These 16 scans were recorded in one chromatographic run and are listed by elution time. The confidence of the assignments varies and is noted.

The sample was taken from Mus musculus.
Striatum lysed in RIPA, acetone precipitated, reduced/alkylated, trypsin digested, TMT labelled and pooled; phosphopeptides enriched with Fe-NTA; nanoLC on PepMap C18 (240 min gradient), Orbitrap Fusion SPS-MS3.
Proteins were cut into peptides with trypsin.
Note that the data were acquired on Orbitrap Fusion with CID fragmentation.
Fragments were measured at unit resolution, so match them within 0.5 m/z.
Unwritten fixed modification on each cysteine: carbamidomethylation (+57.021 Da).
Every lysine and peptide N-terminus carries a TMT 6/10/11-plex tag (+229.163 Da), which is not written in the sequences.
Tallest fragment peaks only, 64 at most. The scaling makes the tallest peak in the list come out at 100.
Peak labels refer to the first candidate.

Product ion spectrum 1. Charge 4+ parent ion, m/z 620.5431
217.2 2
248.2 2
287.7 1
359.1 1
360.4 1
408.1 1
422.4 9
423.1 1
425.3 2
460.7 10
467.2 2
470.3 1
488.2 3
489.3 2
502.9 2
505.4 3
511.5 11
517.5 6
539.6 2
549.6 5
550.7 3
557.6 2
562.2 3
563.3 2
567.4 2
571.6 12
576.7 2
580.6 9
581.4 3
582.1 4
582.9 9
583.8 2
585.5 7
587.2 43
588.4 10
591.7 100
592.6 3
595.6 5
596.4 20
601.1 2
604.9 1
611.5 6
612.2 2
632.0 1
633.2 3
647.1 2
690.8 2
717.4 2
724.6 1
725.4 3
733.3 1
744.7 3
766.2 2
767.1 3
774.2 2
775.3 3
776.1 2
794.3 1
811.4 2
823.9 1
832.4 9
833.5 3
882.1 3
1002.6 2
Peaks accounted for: no ion series assigned
Top candidate: none found

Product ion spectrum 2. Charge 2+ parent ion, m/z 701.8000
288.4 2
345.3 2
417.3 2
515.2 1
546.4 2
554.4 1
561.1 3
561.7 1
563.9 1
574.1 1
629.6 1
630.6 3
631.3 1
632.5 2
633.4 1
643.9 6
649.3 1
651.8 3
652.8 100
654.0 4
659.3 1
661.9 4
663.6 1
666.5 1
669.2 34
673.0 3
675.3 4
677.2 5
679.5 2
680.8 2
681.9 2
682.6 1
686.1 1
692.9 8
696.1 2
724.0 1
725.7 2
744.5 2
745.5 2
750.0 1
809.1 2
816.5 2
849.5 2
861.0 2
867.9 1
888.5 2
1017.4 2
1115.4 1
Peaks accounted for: 288.4 is y2+ | 675.3 is y5+ | 561.1 is b3+ | 744.5 is y6-H3PO4+ | 630.6 is b4-H3PO4+ | 888.5 is b6-H3PO4+ | 1017.4 is b7-H3PO4+ | 652.8 is prec-H3PO4++ | 692.9 is prec-H2O++
Top candidate: DTDS[Phospho]EEEIR
Conf.: medium, 75%
Alternatives: n/a

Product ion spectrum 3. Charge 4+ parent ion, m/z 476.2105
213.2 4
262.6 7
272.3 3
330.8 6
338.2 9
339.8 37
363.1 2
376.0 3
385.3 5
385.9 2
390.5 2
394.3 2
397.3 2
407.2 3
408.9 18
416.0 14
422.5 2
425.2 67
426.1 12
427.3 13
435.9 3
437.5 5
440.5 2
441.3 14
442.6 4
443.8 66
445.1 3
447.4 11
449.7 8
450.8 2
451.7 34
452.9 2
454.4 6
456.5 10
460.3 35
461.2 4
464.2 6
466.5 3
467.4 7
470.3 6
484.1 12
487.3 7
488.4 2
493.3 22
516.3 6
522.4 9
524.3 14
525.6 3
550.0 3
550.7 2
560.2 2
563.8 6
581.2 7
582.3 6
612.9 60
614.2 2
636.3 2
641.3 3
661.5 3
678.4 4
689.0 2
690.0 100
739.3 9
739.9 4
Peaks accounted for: 338.2 is y2+ | 425.2 is y3+ | 524.3 is y4+ | 581.2 is y5+ | 678.4 is y6+ | 339.8 is y6++ | 397.3 is y7++ | 612.9 is b8++ | 408.9 is b8+++ | 690.0 is b10++ | 460.3 is b10+++ | 739.3 is b11++ | 493.3 is b11+++ | 522.4 is b12+++ | 426.1 is y3+ M+1
Top candidate: Y[Phospho]HGHSMSDPGVSYR
Conf.: low, 40%
Alternatives: YHGHS[Phospho]MSDPGVSYR (very low, 30%); YHGHSMS[Phospho]DPGVSYR (very low, 25%)

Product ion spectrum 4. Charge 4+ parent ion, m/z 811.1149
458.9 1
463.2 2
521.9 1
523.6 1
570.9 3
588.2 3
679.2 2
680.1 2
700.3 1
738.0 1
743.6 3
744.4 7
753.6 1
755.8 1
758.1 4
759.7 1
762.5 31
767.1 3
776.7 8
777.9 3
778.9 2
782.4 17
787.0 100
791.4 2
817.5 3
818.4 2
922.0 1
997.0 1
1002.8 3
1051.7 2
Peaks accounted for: 817.5 is y5+ | 570.9 is y7++ | 1002.8 is b15-H3PO4++ | 787.0 is prec-H3PO4++++ | 818.4 is y5+ M+1
Top candidate: EKAEEEGGS[Phospho]EEEGSDRS[Phospho]PQESK
Conf.: medium, 70%
Alternatives: EKAEEEGGSEEEGS[Phospho]DRS[Phospho]PQESK (very low, 10%); EKAEEEGGS[Phospho]EEEGS[Phospho]DRSPQESK (very low, 5%)

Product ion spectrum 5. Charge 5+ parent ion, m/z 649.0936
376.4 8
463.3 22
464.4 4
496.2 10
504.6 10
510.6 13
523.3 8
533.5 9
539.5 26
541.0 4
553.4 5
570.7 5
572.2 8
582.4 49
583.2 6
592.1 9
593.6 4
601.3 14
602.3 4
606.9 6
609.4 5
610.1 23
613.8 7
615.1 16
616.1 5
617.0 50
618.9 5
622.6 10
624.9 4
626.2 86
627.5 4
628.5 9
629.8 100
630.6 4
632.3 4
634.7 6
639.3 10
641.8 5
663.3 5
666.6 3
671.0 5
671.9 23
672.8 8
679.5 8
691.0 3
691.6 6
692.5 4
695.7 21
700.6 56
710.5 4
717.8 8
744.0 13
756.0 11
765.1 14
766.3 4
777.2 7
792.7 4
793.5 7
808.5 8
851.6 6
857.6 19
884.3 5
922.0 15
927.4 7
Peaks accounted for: 376.4 is y1+ | 463.3 is y2+ | 592.1 is y3+ | 628.5 is y8++ | 671.9 is y9++ | 765.1 is y11++ | 510.6 is y11+++ | 857.6 is b11++ | 922.0 is b12++ | 756.0 is y11-H2O++ | 679.5 is b9-H3PO4++ | 744.0 is b10-H3PO4++ | 808.5 is b11-H3PO4++ | 700.6 is y10++ or y17-H3PO4+++ | 629.8 is prec-H3PO4^5 | 464.4 is y2+ M+1
Top candidate: EKAEEEGGS[Phospho]EEEGSDRS[Phospho]PQESK
Conf.: fairly high, 90%
Alternatives: EKAEEEGGS[Phospho]EEEGS[Phospho]DRSPQESK (very low, 5%)
Elemental formula: C117[13C]12H210N31[15N]3O58P2
Error: -0.0 ppm

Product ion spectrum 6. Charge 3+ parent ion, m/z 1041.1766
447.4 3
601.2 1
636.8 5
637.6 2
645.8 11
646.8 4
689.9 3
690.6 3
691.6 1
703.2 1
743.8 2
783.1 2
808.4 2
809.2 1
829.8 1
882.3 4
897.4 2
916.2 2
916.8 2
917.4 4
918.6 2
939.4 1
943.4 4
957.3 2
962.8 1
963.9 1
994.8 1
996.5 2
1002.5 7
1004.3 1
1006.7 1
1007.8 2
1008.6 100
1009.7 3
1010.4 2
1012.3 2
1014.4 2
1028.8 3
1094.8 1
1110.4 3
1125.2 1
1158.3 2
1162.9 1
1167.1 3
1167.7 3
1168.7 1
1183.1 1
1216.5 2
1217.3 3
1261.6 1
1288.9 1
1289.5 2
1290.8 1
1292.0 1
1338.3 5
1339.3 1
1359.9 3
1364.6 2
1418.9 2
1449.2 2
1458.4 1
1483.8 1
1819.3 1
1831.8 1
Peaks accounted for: 447.4 is y2+ | 690.6 is y5+ | 645.8 is y9++ | 882.3 is y13++ | 917.4 is b5+ | 1359.9 is b8+ | 1338.3 is b19++ | 1110.4 is b15-H3PO4++ | 1167.7 is b16-H3PO4++ | 1289.5 is b19-H3PO4++ | 1008.6 is prec-H3PO4+++ | 691.6 is y5+ M+1 | 918.6 is b5+ M+1
Top candidate: KGTGDCS[Phospho]DEEVDGKADGADAK
Conf.: medium, 80%
Alternatives: KGT[Phospho]GDCSDEEVDGKADGADAK (very low, 10%)

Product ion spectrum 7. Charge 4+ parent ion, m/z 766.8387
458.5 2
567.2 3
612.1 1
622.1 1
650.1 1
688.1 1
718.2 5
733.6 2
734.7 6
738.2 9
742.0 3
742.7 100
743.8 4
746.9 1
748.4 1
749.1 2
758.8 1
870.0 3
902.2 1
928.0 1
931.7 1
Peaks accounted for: 742.7 is prec-H3PO4++++
Top candidate: LDHELSLDRESEAGTGS[Phospho]SEHEDGER
Conf.: very low, 15%
Alternatives: LDHELSLDRESEAGTGSS[Phospho]EHEDGER (very low, 15%); LDHELSLDRES[Phospho]EAGTGSSEHEDGER (very low, 10%); LDHELS[Phospho]LDRESEAGTGSSEHEDGER (very low, 10%)

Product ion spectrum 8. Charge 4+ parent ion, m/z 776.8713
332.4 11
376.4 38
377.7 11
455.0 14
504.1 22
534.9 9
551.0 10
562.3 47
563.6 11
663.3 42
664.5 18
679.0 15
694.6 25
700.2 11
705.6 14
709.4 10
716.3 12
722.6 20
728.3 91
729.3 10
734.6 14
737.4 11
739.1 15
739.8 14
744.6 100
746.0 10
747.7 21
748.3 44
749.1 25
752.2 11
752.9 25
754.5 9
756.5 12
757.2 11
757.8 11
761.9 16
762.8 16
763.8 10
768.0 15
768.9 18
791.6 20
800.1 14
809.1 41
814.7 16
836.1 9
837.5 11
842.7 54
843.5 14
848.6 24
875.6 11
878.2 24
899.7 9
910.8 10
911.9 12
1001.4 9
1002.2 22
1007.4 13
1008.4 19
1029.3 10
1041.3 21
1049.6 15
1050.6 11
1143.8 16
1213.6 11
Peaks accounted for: 376.4 is y1+ | 562.3 is y2+ | 663.3 is y3+ | 332.4 is y3++ | 722.6 is y12++ | 1049.6 is y18++ | 1007.4 is b7+ | 705.6 is b11-H3PO4++ | 1001.4 is y17++ or b17++ | 1029.3 is b19-H3PO4++ or b18++ | 664.5 is y3+ M+1
Top candidate: THSVS[Phospho]ADPSCRPGPGGQGPESATWK
Conf.: very low, 30%
Alternatives: THS[Phospho]VSADPSCRPGPGGQGPESATWK (very low, 30%); T[Phospho]HSVSADPSCRPGPGGQGPESATWK (very low, 25%)

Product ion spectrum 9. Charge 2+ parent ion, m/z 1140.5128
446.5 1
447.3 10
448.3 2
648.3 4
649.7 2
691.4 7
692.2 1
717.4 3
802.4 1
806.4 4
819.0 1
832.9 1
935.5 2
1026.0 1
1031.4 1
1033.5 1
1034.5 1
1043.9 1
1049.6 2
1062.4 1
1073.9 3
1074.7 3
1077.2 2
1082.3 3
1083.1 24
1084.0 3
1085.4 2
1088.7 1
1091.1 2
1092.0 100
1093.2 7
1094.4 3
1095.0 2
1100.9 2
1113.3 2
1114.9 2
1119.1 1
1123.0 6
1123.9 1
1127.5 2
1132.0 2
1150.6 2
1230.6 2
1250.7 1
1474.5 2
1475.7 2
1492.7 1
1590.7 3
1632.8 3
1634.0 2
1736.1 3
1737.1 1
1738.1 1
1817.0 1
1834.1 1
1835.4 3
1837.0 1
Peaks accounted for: 447.3 is y2+ | 691.4 is y4+ | 806.4 is y5+ | 935.5 is y6+ | 1632.8 is y12+ | 648.3 is b4+ | 717.4 is b5-H3PO4+ | 1033.5 is b8-H3PO4+ | 1092.0 is prec-H3PO4++ | 448.3 is y2+ M+1 | 1634.0 is y12+ M+1
Top candidate: ESSDS[Phospho]TNTTIEDEDAK
Conf.: low, 60%
Alternatives: ESSDST[Phospho]NTTIEDEDAK (very low, 20%); ESSDSTNTT[Phospho]IEDEDAK (very low, 5%)

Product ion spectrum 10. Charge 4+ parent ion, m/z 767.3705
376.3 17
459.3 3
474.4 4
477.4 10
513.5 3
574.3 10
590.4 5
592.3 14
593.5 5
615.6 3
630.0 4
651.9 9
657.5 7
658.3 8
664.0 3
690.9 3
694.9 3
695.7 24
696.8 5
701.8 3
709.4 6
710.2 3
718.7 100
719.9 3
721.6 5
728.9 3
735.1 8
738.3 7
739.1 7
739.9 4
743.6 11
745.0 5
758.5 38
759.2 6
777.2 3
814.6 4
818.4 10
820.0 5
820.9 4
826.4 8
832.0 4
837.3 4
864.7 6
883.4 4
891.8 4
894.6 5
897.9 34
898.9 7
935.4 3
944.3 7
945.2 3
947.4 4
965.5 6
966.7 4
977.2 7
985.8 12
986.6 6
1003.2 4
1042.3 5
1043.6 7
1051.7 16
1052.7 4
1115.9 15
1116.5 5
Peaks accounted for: 376.3 is y1+ | 477.4 is y2+ | 592.3 is y3+ | 965.5 is y6+ | 832.0 is y12++ | 1051.7 is b15++ | 1115.9 is b16++ | 574.3 is y3-H2O+ | 818.4 is y17+++ or y5-H2O+ | 593.5 is y3+ M+1
Top candidate: NDGVKESSES[Phospho]TNTTIEDEDTK
Conf.: very low, 30%
Alternatives: NDGVKESSEST[Phospho]NTTIEDEDTK (very low, 25%); NDGVKESS[Phospho]ESTNTTIEDEDTK (very low, 15%); NDGVKESSESTNT[Phospho]TIEDEDTK (very low, 15%)

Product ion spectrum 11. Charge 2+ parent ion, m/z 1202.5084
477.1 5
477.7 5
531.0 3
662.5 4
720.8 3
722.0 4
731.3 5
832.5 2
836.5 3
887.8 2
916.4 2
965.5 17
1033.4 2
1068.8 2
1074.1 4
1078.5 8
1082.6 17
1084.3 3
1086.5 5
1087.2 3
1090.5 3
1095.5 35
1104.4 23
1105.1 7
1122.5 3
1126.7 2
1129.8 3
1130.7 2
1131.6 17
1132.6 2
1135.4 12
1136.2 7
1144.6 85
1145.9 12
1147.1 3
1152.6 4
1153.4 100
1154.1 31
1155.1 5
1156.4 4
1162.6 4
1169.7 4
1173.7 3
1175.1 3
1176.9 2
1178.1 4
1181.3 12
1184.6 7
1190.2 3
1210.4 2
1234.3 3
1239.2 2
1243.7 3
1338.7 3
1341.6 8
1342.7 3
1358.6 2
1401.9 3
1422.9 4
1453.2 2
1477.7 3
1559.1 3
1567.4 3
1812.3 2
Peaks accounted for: 836.5 is y5+ | 965.5 is y6+ | 1078.5 is y7+ | 662.5 is b4+ | 1477.7 is y11-H3PO4+ | 731.3 is b5-H3PO4+ | 832.5 is b6-H3PO4+ | 1341.6 is b10-H3PO4+ | 1153.4 is prec-H3PO4++
Top candidate: ESSES[Phospho]TNTT[Phospho]IEDEDTK
Conf.: very low, 35%
Alternatives: ESSES[Phospho]TNT[Phospho]TIEDEDTK (very low, 20%); ESSESTNT[Phospho]T[Phospho]IEDEDTK (very low, 15%); ESSEST[Phospho]NTT[Phospho]IEDEDTK (very low, 5%)

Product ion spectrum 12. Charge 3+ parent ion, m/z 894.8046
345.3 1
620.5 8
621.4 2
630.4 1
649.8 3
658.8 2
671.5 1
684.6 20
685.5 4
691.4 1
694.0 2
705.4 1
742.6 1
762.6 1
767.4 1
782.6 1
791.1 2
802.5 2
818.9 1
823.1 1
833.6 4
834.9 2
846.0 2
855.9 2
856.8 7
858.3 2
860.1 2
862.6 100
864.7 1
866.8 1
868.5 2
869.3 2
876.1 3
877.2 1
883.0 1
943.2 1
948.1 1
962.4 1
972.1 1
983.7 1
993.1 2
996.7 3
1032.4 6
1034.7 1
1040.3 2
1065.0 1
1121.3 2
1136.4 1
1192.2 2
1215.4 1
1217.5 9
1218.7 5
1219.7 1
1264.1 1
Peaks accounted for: 620.5 is y6+ | 833.6 is y9+ | 1217.5 is y13+ | 996.7 is b16++ | 684.6 is b10-H3PO4++ or y14-NH3++ | 862.6 is prec-H3PO4+++ | 621.4 is y6+ M+1
Top candidate: DLAAAAAQKS[Phospho]PSAEAAAPPPGPR
Conf.: high, 98%
Alternatives: n/a
Elemental formula: C108[13C]8H191N30[15N]2O38P
Error: -0.9 ppm

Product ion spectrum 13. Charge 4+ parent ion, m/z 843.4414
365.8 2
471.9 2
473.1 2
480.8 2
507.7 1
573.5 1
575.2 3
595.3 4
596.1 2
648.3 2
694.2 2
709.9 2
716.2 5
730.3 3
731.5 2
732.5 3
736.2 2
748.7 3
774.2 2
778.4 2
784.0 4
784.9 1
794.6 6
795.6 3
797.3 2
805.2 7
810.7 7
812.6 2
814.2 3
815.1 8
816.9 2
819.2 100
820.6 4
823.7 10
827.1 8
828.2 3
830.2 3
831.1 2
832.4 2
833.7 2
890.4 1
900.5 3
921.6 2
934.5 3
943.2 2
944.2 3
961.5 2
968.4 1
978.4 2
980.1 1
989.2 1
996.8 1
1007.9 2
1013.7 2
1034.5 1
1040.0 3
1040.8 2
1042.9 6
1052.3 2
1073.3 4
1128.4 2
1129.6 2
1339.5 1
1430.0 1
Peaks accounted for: 748.7 is y13+++ | 810.7 is y15+++ | 575.2 is b3+ | 812.6 is y3-H2O+ | 1073.3 is y13-H3PO4++ | 1042.9 is b16-H3PO4++ | 815.1 is b19-H3PO4+++ | 819.2 is prec-H3PO4++++
Top candidate: ESEPQAAADATEVKES[Phospho]TEEKPK
Conf.: medium, 75%
Alternatives: ESEPQAAADATEVKEST[Phospho]EEKPK (very low, 10%); ESEPQAAADAT[Phospho]EVKESTEEKPK (very low, 10%)

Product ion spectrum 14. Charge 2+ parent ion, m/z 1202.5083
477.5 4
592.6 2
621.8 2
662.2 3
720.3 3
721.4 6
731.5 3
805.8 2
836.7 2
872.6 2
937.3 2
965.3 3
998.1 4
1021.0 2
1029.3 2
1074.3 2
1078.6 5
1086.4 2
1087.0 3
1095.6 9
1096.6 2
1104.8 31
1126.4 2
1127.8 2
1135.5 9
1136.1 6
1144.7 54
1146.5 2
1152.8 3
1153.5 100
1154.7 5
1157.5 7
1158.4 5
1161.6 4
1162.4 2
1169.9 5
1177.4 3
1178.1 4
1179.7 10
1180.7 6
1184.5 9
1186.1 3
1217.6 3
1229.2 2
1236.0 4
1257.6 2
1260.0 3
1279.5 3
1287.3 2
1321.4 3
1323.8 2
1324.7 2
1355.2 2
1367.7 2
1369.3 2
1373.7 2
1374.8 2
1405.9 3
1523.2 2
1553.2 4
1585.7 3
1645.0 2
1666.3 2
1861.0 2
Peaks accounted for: 477.5 is y2+ | 721.4 is y4+ | 1078.6 is y7+ | 1179.7 is y8+ | 1161.6 is y8-H2O+ | 731.5 is b5-H3PO4+ | 1585.7 is b12-H3PO4+ | 1153.5 is prec-H3PO4++ | 1162.4 is y8-H2O+ M+1 | 1180.7 is y8+ M+1
Top candidate: ESSES[Phospho]T[Phospho]NTTIEDEDTK
Conf.: low, 40%
Alternatives: ESSES[Phospho]TNT[Phospho]TIEDEDTK (very low, 30%); ESSEST[Phospho]NT[Phospho]TIEDEDTK (very low, 10%)

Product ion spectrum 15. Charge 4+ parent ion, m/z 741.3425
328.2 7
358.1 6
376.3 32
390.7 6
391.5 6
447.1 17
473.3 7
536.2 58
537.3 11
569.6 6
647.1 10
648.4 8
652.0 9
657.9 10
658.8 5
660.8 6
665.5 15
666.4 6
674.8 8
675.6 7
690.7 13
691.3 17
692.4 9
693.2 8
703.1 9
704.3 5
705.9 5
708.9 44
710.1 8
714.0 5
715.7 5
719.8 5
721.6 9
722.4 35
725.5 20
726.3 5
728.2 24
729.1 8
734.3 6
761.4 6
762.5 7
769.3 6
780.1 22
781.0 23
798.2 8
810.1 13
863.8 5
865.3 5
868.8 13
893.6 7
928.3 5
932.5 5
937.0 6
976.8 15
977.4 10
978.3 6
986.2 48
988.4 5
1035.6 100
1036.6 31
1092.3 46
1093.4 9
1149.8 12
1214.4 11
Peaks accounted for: 376.3 is y1+ | 536.2 is y2+ | 665.5 is y3+ | 780.1 is y4+ | 390.7 is y4++ | 893.6 is y5+ | 868.8 is y20+++ | 761.4 is b5+ | 986.2 is b15++ | 1035.6 is b16++ | 1092.3 is b17++ | 1214.4 is b19++ | 358.1 is y1-H2O+ | 988.4 is y15-H3PO4++ | 937.0 is b15-H3PO4++ | 976.8 is b15-H2O++ | 647.1 is b4+ or y3-H2O+ | 537.3 is y2+ M+1 | 666.4 is y3+ M+1
Top candidate: ESNSNQCVYAAHNS[Phospho]VVIDECK
Conf.: low, 55%
Alternatives: ESNSNQCVY[Phospho]AAHNSVVIDECK (low, 40%)

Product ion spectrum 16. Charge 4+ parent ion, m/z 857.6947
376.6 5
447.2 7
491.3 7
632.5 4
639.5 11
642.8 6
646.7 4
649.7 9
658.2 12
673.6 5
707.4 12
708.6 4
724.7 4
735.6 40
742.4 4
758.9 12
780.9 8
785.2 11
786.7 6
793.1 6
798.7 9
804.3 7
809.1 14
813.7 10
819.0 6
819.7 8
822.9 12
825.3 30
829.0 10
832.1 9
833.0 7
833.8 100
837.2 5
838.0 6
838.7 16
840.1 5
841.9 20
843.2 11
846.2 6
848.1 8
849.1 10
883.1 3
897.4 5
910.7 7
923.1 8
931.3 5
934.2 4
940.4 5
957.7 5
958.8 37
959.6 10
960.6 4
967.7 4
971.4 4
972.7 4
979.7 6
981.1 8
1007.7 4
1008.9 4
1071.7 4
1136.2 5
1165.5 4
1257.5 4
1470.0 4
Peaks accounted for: 785.2 is y10++ | 958.8 is y13++ | 639.5 is y13+++ | 843.2 is y19+++ | 813.7 is y3-NH3+ | 804.3 is b5-H3PO4+ | 931.3 is b15-H3PO4++ | 979.7 is b16-H3PO4++ | 658.2 is b10-H3PO4++ or b9++ | 707.4 is b10++ or a4+ | 735.6 is y9++ or b4+
Top candidate: ENDM[Oxidation]S[Phospho]PSNNVVPIHVPPTTENKPK
Conf.: medium, 70%
Alternatives: ENDM[Oxidation]SPS[Phospho]NNVVPIHVPPTTENKPK (very low, 20%)